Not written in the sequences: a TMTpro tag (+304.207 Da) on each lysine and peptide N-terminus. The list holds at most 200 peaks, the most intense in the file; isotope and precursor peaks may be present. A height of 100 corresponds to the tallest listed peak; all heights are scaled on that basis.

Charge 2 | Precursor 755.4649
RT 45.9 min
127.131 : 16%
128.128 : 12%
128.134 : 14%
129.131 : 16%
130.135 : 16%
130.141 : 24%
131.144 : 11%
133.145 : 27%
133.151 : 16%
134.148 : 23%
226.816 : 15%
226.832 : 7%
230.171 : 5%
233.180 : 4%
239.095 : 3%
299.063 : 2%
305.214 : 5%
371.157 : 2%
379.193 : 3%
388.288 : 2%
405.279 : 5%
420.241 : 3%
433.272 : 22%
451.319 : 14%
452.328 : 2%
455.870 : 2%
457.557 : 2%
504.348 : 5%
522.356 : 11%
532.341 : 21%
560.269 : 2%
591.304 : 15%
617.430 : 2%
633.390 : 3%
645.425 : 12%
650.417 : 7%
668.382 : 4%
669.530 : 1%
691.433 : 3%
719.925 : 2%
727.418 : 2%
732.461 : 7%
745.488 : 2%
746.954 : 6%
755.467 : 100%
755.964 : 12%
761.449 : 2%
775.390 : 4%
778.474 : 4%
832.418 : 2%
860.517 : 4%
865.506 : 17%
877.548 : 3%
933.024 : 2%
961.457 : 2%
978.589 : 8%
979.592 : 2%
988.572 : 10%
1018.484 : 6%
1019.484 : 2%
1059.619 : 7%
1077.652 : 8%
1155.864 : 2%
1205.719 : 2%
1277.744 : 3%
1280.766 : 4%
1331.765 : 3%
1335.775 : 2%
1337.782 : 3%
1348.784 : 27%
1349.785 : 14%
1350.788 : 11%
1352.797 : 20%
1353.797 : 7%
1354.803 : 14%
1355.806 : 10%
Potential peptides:
1. QVLSQQAK: 0.99
Modified residues: only the fixed ones; Molecular formula: C54[13C]14H118N14[15N]4O19; Calculated mass: 1508.9172 Da; Error: -1.3 ppm; Backbone bonds with an ion: 7 of 7; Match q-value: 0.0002; Protein: ABC transporter, ATP-binding protein (Bd3566, Q6MHH8); Species: Bdellovibrio bacteriovorus; Order taken from the database: none
Matched peaks: y1 +K = 451.319; y2 +A = 522.356; y3 +Q = 650.417; y4 +Q = 778.474; y5 +S = 865.506; y6 +L = 978.589; y7 +V = 1077.652; b1 +Q = 433.272; b2 +V = 532.341; b3 +L = 645.425; b4 +S = 732.461; b5 +Q = 860.517; b6 +Q = 988.572; b7 +A = 1059.619; y3-NH3 = 633.390; y4-NH3 = 761.449; a1 = 405.279; a2 = 504.348; a3 = 617.430; prec-NH3(2+) = 746.954; prec(2+) = 755.467; whole tag = 305.214; tag reporter = 127.131; tag reporter = 128.128; tag reporter = 128.134; tag reporter = 129.131; tag reporter = 130.135; tag reporter = 130.141; tag reporter = 131.144; tag reporter = 133.145; tag reporter = 133.151; tag reporter = 134.148; prec(2+) iso1 = 755.964; y6 iso1 = 979.592

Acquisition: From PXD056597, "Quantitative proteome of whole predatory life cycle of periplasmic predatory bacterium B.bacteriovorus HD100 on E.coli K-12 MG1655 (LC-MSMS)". Sampled organism(s): Bdellovibrio bacteriovorus HD100. Experimental condition: strain: HD100 and K-12 MG1655; material: cell pellet; genotype: wild type; medium: Ca/HEPES buffer. Protease: trypsin. Source instrument: Orbitrap Fusion Lumos.